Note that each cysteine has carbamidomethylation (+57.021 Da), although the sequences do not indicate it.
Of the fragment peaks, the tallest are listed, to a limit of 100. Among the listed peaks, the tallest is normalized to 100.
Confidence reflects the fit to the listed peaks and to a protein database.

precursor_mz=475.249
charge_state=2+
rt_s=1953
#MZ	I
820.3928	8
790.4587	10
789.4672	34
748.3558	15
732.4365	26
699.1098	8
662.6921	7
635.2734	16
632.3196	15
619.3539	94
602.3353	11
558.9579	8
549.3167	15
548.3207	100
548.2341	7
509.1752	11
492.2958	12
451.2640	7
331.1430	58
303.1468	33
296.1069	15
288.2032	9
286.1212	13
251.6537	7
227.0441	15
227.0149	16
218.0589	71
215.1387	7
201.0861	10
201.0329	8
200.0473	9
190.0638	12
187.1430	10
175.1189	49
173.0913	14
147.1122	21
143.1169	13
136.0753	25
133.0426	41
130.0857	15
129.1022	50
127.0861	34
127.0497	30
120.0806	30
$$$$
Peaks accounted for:
| m/z | ion |
|---|---|
| 175.1189 | y1 |
| 288.2032 | y2 |
| 451.2640 | y3 |
| 548.3207 | y4 |
| 619.3539 | y5 |
| 732.4365 | y6 |
| 789.4672 | y7 |
| 218.0589 | b2 |
| 331.1430 | b3 |
| 602.3353 | y5-NH3 |
| 200.0473 | b2-H2O |
| 133.0426 | a1 |
| 190.0638 | a2 |
| 303.1468 | a3 |
| 136.0753 | imm. Y |
Candidate: CGIAPYIR (high, 99%)
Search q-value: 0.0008; Protein match: U1 small nuclear ribonucleoprotein 70 kDa (SNRNP70, P08621); Residues: 39-46; Taxon: Homo sapiens; Precursor neutral mass: 948.483 Da; Peptide ends: one end was not made by the enzyme

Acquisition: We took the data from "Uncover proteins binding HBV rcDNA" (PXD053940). The analysed material came from Homo sapiens. The sample: strain: HepG2-NTCP-K7; material: cell extract; time: 5 min; extract: streptavidin bead pull-down, urea elution. Enzyme used for proteolysis: trypsin. The instrument in this experiment was Orbitrap Exploris 480; ions were fragmented by HCD.